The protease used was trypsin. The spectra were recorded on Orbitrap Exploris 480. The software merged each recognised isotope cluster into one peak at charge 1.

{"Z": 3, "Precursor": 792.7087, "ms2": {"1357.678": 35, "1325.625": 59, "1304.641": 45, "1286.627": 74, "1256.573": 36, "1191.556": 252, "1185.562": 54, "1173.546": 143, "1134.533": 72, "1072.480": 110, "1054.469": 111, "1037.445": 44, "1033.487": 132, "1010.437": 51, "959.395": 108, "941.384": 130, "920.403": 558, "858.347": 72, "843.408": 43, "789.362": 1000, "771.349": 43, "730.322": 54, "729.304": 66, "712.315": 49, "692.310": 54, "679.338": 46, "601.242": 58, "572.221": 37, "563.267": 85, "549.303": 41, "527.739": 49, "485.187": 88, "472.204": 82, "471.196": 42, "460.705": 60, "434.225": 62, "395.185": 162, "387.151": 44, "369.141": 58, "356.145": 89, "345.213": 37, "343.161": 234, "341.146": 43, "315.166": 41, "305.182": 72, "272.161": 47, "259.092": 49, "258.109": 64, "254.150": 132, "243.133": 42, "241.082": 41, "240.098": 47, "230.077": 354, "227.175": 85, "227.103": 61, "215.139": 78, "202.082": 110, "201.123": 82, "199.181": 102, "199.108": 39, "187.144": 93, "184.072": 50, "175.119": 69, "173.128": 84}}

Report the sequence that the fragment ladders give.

With a charge of 3+, the precursor at m/z 792.7087 amounts to 2375.104 Da as a neutral molecule.

With water plus a proton (19.018) as the starting point, the y ladder from the C-terminus reads:
y? 305.182: +286.164 = an unread stretch
y? 434.225: +129.043 = E
y? 563.267: +129.042 = E
y? 692.310: +129.043 = E
y? 789.362: +97.052 = P
y? 920.403: +131.041 = M
y? 1033.487: +113.084 = L/I
y? 1134.533: +101.046 = T
y? 1191.556: +57.023 = G
y? 1304.641: +113.085 = L/I
Taking the last y ion from MH+ leaves 1071.47 = an unread stretch

The b-ion series, read from the N-terminus, with a start of 1.007 (one proton):
b2 230.077: +229.070 = tentatively D + N, order unknown
b3 343.161: +113.084 = L/I
b4 472.204: +129.043 = E
b5 601.242: +129.038 = E
b6 729.304: +128.062 = Q
b7 858.347: +129.043 = E
b8 959.395: +101.048 = T
b9 1072.480: +113.085 = L/I
b10 1185.562: +113.082 = L/I

From these steps alone: [229.070 Da]LEEQETLLGTLMPEEE[286.164 Da]. L = Leu or Ile.

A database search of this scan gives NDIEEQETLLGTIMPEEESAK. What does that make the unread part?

- ND: calculated 229.070, observed 229.070
- SAK: calculated 286.164, observed 286.164
The whole peptide comes to 2375.105 Da, against 2375.104 measured.

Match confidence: 99%
Fragment annotation: 789.362 -> y7, 920.403 -> y8, 230.077 -> b2, 1191.556 -> y11, 343.161 -> b3, 395.185 -> y7++, 1173.546 -> y11-H2O, 1033.487 -> y9, 254.150 -> internal-LGT-H2O, 941.384 -> b8-H2O, 1054.469 -> b9-H2O, 202.082 -> a2, 1072.480 -> b9, 959.395 -> b8, 199.181 -> internal-LL-CO, 187.144 -> internal-TL-CO, 356.145 -> internal-PEE, 485.187 -> internal-PEEE, 563.267 -> y5, 227.175 -> internal-LL, 201.123 -> y2-NH3, 472.204 -> b4, 215.139 -> internal-TL, 1286.627 -> y12-H2O, 1134.533 -> y10, 858.347 -> b7, 305.182 -> y3, 729.304 -> b6, 258.109 -> internal-EQ, 434.225 -> y4, 227.103 -> internal-PE, 460.705 -> y8++, 1325.625 -> b12-H2O, 601.242 -> b5, 369.141 -> internal-EEQ-H2O, 692.310 -> y6, 1185.562 -> b10, 259.092 -> internal-EE, 240.098 -> internal-EQ-H2O, 272.161 -> internal-LGT, 1304.641 -> y12, 387.151 -> internal-EEQ, 771.349 -> y7-H2O, 243.133 -> internal-IE, 315.166 -> a3, 241.082 -> internal-EE-H2O, 199.108 -> internal-PE-CO, 572.221 -> internal-PEEES